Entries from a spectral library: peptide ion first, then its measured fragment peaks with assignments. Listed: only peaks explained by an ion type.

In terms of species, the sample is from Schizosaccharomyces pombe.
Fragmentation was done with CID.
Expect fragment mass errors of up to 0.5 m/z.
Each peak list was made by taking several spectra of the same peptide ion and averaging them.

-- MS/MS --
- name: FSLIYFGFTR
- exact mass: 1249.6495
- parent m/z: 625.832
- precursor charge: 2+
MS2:
235.10 | 26 (b2)
276.30 | 35 (y2)
330.20 | 139 (b3-H2O)
348.20 | 69 (b3)
423.30 | 81 (y3)
433.30 | 143 (a4)
443.30 | 26 (b4-H2O)
461.20 | 144 (b4)
480.30 | 272 (y4)
481.40 | 31 (y4 13C)
508.80 | 48 (y8^2)
596.40 | 37 (a5)
606.30 | 112 (b5-H2O)
610.40 | 47 (y5-NH3)
616.90 | 216 (prec-H2O^2)
771.40 | 82 (b6)
790.40 | 999 (y6)
791.40 | 227 (y6 13C)
828.40 | 37 (b7)
903.50 | 288 (y7)
904.50 | 63 (y7 13C)
975.50 | 33 (b8)
1016.50 | 145 (y8)
1017.60 | 40 (y8 13C)
1076.50 | 22 (b9)
Confidence: 99%

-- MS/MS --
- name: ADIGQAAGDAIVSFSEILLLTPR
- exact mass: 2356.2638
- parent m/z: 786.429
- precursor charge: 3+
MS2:
272.30 | 146 (y2)
329.20 | 71 (a4)
373.30 | 579 (y3)
468.40 | 87 (y4-H2O or b5-NH3)
485.30 | 93 (b5)
486.50 | 133 (y4)
556.30 | 150 (b6)
581.40 | 120 (y5-H2O)
599.30 | 127 (y5)
609.30 | 43 (b7-H2O)
610.30 | 49 (b7-NH3)
627.30 | 163 (b7)
684.30 | 49 (b8)
823.40 | 185 (b17^2)
857.20 | 451 (y16-H2O^2)
870.50 | 39 (b10)
879.90 | 457 (b18^2)
892.60 | 486 (y17-H2O^2)
936.50 | 803 (b19^2)
983.40 | 158 (b11)
984.30 | 92 (b11 13C)
992.30 | 253 (y19-H2O^2)
993.10 | 999 (b20^2)
1020.70 | 353 (y20-H2O^2)
1043.60 | 749 (b21^2)
1082.40 | 224 (b12)
1083.40 | 46 (b12 13C)
1169.70 | 47 (b13)
1257.80 | 67 (y11-H2O)
Confidence: 99%

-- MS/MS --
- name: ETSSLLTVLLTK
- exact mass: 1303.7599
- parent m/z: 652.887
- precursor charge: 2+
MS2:
248.30 | 122 (y2)
361.30 | 405 (y3)
474.30 | 595 (y4)
500.30 | 272 (b5-H2O)
518.30 | 83 (b5)
573.50 | 375 (y5)
613.30 | 474 (b6-H2O)
631.40 | 119 (b6)
643.70 | 379 (prec-H2O^2)
674.50 | 807 (y6)
675.50 | 45 (y6 13C)
714.40 | 169 (b7-H2O)
732.30 | 48 (b7)
769.70 | 61 (y7-H2O)
787.50 | 999 (y7)
813.40 | 147 (b8-H2O)
831.40 | 82 (b8)
900.50 | 224 (y8)
926.40 | 356 (b9-H2O)
987.70 | 45 (y9)
1039.50 | 317 (b10-H2O)
1074.50 | 212 (y10)
Confidence: 99%

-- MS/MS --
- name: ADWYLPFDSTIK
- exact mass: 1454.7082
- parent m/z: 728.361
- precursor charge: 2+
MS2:
373.10 | 38 (b3)
448.30 | 21 (y4)
508.20 | 26 (a4)
536.20 | 75 (b4)
621.20 | 61 (a5)
631.20 | 69 (b5-H2O)
635.30 | 119 (y10^2)
649.20 | 495 (b5)
650.30 | 22 (b5 13C)
710.30 | 84 (y6)
807.40 | 999 (y7)
808.50 | 66 (y7 13C)
893.40 | 12 (b7)
920.50 | 298 (y8)
921.50 | 25 (y8 13C)
1083.60 | 99 (y9)
Confidence: 99%

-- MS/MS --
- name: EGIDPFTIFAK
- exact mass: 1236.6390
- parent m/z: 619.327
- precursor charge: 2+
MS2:
218.30 | 60 (y2)
282.20 | 54 (b3-H2O)
365.30 | 252 (y3)
397.10 | 352 (b4-H2O)
412.40 | 262 (y7^2)
415.20 | 58 (b4)
478.30 | 146 (y4)
494.20 | 66 (b5-H2O)
579.30 | 219 (y5)
610.20 | 455 (prec-H2O^2)
641.30 | 92 (b6-H2O)
726.40 | 71 (y6)
742.30 | 105 (b7-H2O)
805.50 | 69 (y7-H2O)
823.50 | 999 (y7)
824.40 | 277 (y7 13C)
938.50 | 294 (y8)
939.50 | 84 (y8 13C)
Confidence: 99%